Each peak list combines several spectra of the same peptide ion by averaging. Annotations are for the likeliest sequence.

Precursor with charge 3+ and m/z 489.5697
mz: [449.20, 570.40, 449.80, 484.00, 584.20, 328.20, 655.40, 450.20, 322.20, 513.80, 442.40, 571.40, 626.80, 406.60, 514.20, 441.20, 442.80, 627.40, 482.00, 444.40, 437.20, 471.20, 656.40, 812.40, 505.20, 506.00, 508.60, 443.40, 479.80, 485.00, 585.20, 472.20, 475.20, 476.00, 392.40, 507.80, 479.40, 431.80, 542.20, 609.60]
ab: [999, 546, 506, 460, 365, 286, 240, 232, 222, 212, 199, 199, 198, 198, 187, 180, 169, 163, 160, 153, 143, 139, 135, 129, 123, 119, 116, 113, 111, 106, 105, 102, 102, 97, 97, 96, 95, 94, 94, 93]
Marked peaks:
- y2, 322.20
- y3, 437.20
- y4, 584.20
- y5, 655.40
- y6++, 392.40
- y7++, 449.20
- y8++, 513.80
- y10++, 626.80
- b3, 328.20
- b4, 441.20
- b7, 812.40
- b8++, 442.40
- y9++ or b5, 570.40
- y4 13C, 585.20
- y5 13C, 656.40
Top candidate: VDILENQAM[Oxidation]DFR (confidence 0.99)
Mods: oxidation on M9

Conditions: The sample derives from Danio rerio. Fragmentation | CID. Fragment masses are of low resolution, good to about 0.5 m/z.